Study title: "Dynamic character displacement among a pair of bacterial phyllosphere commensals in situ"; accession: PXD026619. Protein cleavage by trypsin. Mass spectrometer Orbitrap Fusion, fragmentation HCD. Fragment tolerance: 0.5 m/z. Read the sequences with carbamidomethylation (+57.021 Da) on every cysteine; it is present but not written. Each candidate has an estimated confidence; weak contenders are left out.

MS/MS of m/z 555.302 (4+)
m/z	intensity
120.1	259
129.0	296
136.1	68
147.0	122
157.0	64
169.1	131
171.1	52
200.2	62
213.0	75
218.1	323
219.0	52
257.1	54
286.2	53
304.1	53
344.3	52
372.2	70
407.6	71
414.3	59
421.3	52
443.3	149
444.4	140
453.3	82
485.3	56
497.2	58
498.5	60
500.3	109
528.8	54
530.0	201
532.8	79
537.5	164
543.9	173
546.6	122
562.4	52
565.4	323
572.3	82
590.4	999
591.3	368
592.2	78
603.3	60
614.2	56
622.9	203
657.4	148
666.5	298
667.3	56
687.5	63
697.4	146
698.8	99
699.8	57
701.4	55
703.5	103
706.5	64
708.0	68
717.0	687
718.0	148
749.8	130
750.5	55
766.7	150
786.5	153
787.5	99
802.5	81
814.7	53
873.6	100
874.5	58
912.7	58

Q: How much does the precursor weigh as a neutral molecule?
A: With 1.00728 as the proton mass, (m/z − 1.00728) × 4 = 2217.179 Da.

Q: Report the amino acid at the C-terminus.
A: The residue is lysine (K).

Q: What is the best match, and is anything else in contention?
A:
1) KGVSAFPVTSDAGQAVTRLDAK, probability 99%

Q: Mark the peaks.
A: 590.4 [b6], 717.0 [y14²⁺], 591.3 [b6+i], 565.4 [y11²⁺], 218.1 [y2], 666.5 [y13²⁺], 129.0 [y1-H2O], 120.1 [imm F], 622.9 [y12²⁺], 530.0 [y10²⁺], 543.9 [y16³⁺], 786.5 [b8], 766.7 [y15²⁺], 443.3 [b5], 657.4 [y13-H2O²⁺], 697.4 [y21³⁺], 169.1 [b2-NH3], 147.0 [y1], 703.5 [y6], 873.6 [y8], 787.5 [b8+i], 802.5 [y7], 372.2 [b4], 687.5 [b7], 200.2 [y2-H2O], 874.5 [y8+i], 562.4 [a6]

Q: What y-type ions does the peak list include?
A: y1, y2, y6, y7, y8, y10, y11, y12, y13, y14, y15, y16 and y21.

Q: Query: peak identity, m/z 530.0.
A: The peak at m/z 530.0 is assigned to y10²⁺, which represents the last 10 residues (GQAVTRLDAK), charge 2+.

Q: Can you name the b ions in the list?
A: b4, b5, b6, b7 and b8.

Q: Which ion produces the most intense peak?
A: That peak, m/z 590.4, is b6: the first 6 residues (KGVSAF), charge 1+.